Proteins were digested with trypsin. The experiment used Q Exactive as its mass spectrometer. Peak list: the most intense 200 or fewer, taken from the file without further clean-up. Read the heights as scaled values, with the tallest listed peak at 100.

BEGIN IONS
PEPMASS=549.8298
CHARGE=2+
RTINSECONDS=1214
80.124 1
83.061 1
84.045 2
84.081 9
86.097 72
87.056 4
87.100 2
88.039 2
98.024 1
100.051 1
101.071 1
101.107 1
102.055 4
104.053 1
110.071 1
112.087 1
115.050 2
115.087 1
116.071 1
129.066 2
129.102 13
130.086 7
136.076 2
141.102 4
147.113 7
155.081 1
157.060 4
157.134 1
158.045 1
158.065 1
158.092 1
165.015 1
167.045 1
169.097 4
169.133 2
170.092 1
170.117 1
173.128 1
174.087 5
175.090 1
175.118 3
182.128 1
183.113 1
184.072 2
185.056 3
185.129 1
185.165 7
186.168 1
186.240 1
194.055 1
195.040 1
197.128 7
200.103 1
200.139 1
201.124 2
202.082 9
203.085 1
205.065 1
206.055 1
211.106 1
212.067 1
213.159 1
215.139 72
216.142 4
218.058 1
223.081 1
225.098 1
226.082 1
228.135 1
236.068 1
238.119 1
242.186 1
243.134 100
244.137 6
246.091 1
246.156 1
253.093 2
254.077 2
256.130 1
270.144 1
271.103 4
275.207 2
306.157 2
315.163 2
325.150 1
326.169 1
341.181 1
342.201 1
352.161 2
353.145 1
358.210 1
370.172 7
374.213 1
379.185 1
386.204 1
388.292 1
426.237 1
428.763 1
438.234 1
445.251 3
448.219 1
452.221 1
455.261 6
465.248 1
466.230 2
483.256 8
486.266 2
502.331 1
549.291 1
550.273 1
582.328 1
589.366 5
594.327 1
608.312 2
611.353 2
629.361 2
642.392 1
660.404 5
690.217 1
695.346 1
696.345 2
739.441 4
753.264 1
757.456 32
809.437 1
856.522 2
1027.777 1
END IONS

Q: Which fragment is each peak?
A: imm(E-H2O) = 84.05; imm(K-NH3) = 84.08; imm(L/I) = 86.10; imm(N) = 87.06; imm(L/I) M+1 = 87.10; imm(K) = 101.11; imm(E) = 102.06; y_1-H2O = 129.10; y_1-NH3 = 130.09; int PA-CO = 141.10; y_1 = 147.11; int PA = 169.10; int VP-CO = 169.13; int VP = 197.13; int NI-CO = 200.14; a_2 = 215.14; a_2 M+1 = 216.14; int NI = 228.14; int PAS-H2O = 238.12; int IK = 242.19; b_2 = 243.13; b_2 M+1 = 244.14; int PAS = 256.13; y_2 = 275.21; int SNI = 315.16; int EVP = 326.17; b_3 = 342.20; int PASN = 370.17; int ASNI = 386.20; y_3 = 388.29; y_8^2 = 428.76; int PASNI = 483.26; y_4 = 502.33; y_5 = 589.37; int PASNIK = 611.35; y_6-H2O = 642.39; y_6 = 660.40; y_7-H2O = 739.44; y_7 = 757.46; y_8 = 856.52

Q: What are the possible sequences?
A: IEVPASNIKK
Certainty: 0.99
Likely co-fragmented peptide: NSSLSYAQAR (2+), giving y_1 = 175.12; b_2 = 202.08; y_2 = 246.16; y_3 = 374.21; y_4 = 445.25; y_5 = 608.31; y_6 = 695.35